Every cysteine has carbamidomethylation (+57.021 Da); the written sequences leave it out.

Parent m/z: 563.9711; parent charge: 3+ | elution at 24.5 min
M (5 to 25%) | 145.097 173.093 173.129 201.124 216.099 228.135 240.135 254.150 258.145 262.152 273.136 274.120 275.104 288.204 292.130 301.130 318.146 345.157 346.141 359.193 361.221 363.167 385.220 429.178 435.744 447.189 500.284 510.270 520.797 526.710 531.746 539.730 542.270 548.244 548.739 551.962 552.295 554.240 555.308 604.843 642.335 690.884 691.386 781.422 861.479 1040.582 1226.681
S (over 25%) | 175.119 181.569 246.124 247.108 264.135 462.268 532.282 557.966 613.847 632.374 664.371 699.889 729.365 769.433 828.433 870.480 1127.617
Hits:
- QYATVSK[+42.0106]THK[+42.0106]TVSR, 0.90
PTMs: acetylation on K7 and acetylation on K10
Chemical formula: C73H120N22O24
Monoisotopic mass: 1688.8846 Da
Precursor error: +4.1 ppm
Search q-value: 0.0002
Observed mass: 1688.891 Da
Peak labels:
precursor-18^3 557.966
y7 870.480
y10^2 613.847
y12^2 699.889
y6 769.433
y5 632.374
y11^2 664.371
a2 264.135
y4 462.268
y1 175.119
y9 1127.617
y7^2 435.744
y8^2 520.797
TV-28 internal 173.129
THK[+42.0106]T internal 510.270
y6^2 385.220
y2 262.152
y12-18^2 iso1 691.386
y9-18^2 555.308
b2-18 274.120
b4-17 447.189
y12-18^2 690.884
b3-17 346.141
b2-17 275.104
y8 1040.582
SK[+42.0106] internal 258.145
AT internal 173.093
y10-18^2 604.843
b2 292.130
b3-18 345.157
b3 363.167
y10 1226.681
SK[+42.0106]T internal 359.193
TV internal 201.124
AT-28 internal 145.097
y3 361.221
y13^2 781.422
SK[+42.0106]-18 internal 240.135

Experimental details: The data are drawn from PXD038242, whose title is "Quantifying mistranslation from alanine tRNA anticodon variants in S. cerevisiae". Sampled organism(s): Saccharomyces cerevisiae. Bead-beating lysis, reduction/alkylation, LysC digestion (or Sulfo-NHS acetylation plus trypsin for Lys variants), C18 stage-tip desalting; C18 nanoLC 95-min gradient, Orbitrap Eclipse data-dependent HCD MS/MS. Proteolysis was carried out with trypsin. For these measurements the instrument was Orbitrap Eclipse and fragmentation was done by HCD.